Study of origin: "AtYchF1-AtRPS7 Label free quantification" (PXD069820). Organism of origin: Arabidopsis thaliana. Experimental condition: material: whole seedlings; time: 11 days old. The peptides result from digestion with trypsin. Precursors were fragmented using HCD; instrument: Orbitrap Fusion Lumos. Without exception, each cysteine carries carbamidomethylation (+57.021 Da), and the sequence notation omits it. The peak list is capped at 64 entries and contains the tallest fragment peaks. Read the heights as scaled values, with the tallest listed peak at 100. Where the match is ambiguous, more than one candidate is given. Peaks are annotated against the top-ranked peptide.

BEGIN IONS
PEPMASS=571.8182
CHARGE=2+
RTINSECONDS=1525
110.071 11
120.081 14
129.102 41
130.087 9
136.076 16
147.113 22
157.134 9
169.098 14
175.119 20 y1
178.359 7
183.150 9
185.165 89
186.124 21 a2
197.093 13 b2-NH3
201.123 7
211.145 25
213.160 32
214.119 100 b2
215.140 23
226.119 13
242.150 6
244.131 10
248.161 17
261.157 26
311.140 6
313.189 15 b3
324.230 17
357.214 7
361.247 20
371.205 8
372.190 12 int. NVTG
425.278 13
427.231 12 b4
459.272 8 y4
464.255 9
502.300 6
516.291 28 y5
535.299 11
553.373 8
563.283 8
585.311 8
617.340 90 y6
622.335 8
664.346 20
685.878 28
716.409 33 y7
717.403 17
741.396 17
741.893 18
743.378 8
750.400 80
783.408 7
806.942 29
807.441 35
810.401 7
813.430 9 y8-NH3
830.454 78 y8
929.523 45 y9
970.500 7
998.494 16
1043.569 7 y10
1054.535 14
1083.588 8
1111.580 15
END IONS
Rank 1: VNVNVTGLNGR (prob. 99%)
Modifications: none; Monoisotopic mass: 1141.6204 Da; Backbone bonds with an ion: 8 of 10; Measured neutral mass: 1141.622 Da